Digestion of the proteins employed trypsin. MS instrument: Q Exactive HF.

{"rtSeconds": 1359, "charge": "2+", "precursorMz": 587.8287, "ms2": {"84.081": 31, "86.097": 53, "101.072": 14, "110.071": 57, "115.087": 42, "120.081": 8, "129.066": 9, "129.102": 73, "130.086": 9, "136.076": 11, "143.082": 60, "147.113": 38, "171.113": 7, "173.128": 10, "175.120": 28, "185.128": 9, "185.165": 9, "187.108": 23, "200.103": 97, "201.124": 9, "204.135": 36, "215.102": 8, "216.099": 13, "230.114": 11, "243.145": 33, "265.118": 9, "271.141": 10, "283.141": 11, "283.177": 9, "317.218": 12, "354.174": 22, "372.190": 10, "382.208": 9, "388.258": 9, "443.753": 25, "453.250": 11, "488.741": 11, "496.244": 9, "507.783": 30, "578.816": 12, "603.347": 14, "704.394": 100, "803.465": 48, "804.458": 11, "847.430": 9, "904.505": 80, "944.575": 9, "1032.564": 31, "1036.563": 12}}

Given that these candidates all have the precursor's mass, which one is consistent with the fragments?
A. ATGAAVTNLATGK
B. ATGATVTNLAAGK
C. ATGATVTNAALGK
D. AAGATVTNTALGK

Answer: D

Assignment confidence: 90%
Peak labels:
  84.081 imm. K-17
  86.097 imm. L/I
  101.072 int(AG-28)
  115.087 a2
  129.066 int(AG)
  129.102 y1-18
  130.086 y1-17
  143.082 b2
  147.113 y1
  171.113 int(LG)
  173.128 int(TV-28)
  185.128 int(AL)
  187.108 y2-17
  200.103 b3
  201.124 int(TV)
  204.135 y2
  216.099 int(TN)
  230.114 int(GAT)
  243.145 a4
  271.141 b4
  317.218 y3
  354.174 b5-18
  372.190 b5
  388.258 y4
  443.753 y9-18^2+
  453.250 b6-18
  507.783 y11-18^2+
  578.816 parent-18^2+
  603.347 y6
  704.394 y7
  803.465 y8
  904.505 y9
  1032.564 y11